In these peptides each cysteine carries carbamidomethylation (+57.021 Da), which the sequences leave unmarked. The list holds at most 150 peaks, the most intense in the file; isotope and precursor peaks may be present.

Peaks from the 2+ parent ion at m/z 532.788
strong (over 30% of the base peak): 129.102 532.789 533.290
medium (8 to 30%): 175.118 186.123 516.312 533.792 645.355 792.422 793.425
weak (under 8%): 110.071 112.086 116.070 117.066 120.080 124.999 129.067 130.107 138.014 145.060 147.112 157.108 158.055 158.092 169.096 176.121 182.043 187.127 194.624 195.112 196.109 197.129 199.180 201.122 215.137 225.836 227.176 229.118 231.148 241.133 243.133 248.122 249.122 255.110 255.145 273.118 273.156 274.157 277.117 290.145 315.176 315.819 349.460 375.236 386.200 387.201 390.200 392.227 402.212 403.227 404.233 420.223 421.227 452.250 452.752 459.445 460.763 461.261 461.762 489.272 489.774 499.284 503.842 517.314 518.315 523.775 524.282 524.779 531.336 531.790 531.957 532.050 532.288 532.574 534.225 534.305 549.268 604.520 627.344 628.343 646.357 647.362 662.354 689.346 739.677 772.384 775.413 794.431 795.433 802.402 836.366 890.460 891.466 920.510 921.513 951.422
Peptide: SGKFELLDR
Assignment confidence: 99%
Molecular formula: C47H77N13O15 | Matched intensity: 78% | Bonds covered: 8 of 8 | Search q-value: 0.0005 | Observed mass: 1063.561 Da | Peptide ends: one end was not made by the enzyme | Stretches of unproven order: none
Matched peaks:
immonium R-17 112.086
a2 117.066
immonium F 120.080
b2 145.060
y1-18 157.108
y1-17 158.092
y1 175.118
y1 iso1 176.121
internal-GK 186.123
internal-GK iso1 187.127
internal-LL-28 199.180
internal-LD-28 201.122
internal-EL-28 215.137
internal-LL 227.176
internal-LD 229.118
internal-EL 243.133
internal-FE-28 249.122
b3-18 255.145
y2-17 273.118
b3 273.156
b3 iso1 274.157
internal-FE 277.117
y2 290.145
y3-17 386.200
y3-17 iso1 387.201
internal-FEL 390.200
a4 392.227
b4-18 402.212
y3 403.227
y3 iso1 404.233
b4 420.223
b4 iso1 421.227
y7-17^2 452.250
y7-17^2 iso1 452.752
y7^2 460.763
y7^2 iso1 461.261
y7^2 iso2 461.762
y8^2 489.272
y8^2 iso1 489.774
y4-17 499.284
y4 516.312
y4 iso1 517.314
y4 iso2 518.315
parent^2 532.789
parent^2 iso1 533.290
parent^2 iso2 533.792
b5 549.268
y5-18 627.344
y5-18 iso1 628.343
y5 645.355
y5 iso1 646.357
y5 iso2 647.362
b6 662.354
y6 792.422
y6 iso1 793.425
y6 iso2 794.431
y6 iso3 795.433
b8 890.460
b8 iso1 891.466
y7 920.510
y7 iso1 921.513

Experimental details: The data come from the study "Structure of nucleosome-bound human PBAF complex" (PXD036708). The sample analysed here came from Homo sapiens. The sample: strain: Expi293F; material: purified recombinant PBAF complex bound to acetylated nucleosome; treatment: DSS cross-linking with ADP-BeF3. For digestion, trypsin was used. Data were collected with HCD fragmentation on Q Exactive.